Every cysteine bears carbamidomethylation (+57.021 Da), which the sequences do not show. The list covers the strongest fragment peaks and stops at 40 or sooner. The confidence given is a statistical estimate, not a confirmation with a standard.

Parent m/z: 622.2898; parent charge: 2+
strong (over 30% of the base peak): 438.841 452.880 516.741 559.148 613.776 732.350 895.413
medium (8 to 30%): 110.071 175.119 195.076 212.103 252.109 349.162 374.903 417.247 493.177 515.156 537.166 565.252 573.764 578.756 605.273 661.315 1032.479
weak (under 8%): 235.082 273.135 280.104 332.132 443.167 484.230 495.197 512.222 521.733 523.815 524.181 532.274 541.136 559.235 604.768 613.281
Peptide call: PNHYAEDLER
Est. probability: 99%
Elemental formula: C53H78N16O19; Precursor mass error: +1.7 ppm; Share of listed intensity explained: 49%; Backbone bonds with an ion: 8 of 9; Order not fixed by the main ion series: L8-E9
Peak labels:
ion	m/z
y1+	175.119
y3+	417.247
y4+	532.274
y5+	661.315
y6+	732.350
y7+	895.413
y8+	1032.479
y8++	516.741
y9++	573.764
b2+	212.103
b3+	349.162
b4+	512.222
b2-NH3+	195.076
b3-NH3+	332.132
b4-NH3+	495.197
b5-H2O+	565.252
a4+	484.230
precursor-H2O++	613.281
precursor-NH3++	613.776
int(NH)	252.109
immonium H	110.071

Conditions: Sample species: Homo sapiens. Fragmentation technique: HCD.